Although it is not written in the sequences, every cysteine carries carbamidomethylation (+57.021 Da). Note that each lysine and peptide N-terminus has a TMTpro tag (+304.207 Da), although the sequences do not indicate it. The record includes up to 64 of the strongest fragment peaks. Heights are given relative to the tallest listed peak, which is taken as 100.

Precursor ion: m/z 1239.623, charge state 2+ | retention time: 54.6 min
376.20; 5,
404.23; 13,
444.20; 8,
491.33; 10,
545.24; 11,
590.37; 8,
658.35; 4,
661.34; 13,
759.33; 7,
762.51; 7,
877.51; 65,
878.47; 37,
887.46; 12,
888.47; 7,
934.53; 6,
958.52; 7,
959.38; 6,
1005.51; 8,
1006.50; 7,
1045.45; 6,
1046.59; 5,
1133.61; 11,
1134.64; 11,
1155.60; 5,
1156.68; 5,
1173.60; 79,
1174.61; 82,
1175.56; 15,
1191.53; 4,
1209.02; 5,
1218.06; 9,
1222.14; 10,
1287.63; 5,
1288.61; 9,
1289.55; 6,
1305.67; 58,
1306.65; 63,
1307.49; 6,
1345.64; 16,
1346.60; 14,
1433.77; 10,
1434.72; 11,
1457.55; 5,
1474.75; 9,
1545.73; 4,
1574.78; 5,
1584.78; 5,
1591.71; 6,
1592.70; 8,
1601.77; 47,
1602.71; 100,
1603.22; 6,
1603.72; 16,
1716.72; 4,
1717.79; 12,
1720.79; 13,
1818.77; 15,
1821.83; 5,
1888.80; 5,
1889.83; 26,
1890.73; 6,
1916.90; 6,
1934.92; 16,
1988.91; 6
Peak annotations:
376.20,a(1)
404.23,b(1)
444.20,y(4)
491.33,b(2)
545.24,y(5)
590.37,b(3)
658.35,y(6)
661.34,b(4)
759.33,y(7)
762.51,b(5)
877.51,b(6)
878.47,b(6) iso1
887.46,y(9)
888.47,y(9) iso1
934.53,b(7)
958.52,y(10)
1005.51,b(8)
1045.45,y(11)
1046.59,y(11) iso1
1133.61,b(9)
1155.60,y(13)-H2O
1156.68,y(13)-NH3
1173.60,y(13)
1287.63,b(11)-H2O
1288.61,y(14) or b(11)-NH3
1305.67,b(11)
1345.64,y(15)
1346.60,y(15) iso1
1433.77,b(13)
1434.72,b(13) iso1
1574.78,b(15)-NH3
1584.78,y(18)-NH3
1591.71,b(15)
1601.77,y(18)
1716.72,y(19)
1888.80,y(21)
1916.90,b(19)-NH3
Matches:
1. VSVATDGAQGDGASAGATITPDGR, probability 0.99
PTMs: only the fixed ones | Molecular formula: C95[13C]7H169N29[15N]2O40 | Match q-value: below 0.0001 | Protein match: Uncharacterized protein (KY5_7900c, A0A291QMY5) | Location: 52-75 | Observed mass: 2477.231 Da | Order taken from the database: G10-D11, G12-A13, G16-A17, P21-R24

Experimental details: Taxonomy: Streptomyces formicae. The sample: material: whole-cell biomass; medium: SFM agar; time: 5 days growth. Proteins were proteolysed with trypsin. The measurements used Orbitrap Eclipse as the mass spectrometer and CID for fragmentation. Fragment tolerance: 0.5 m/z.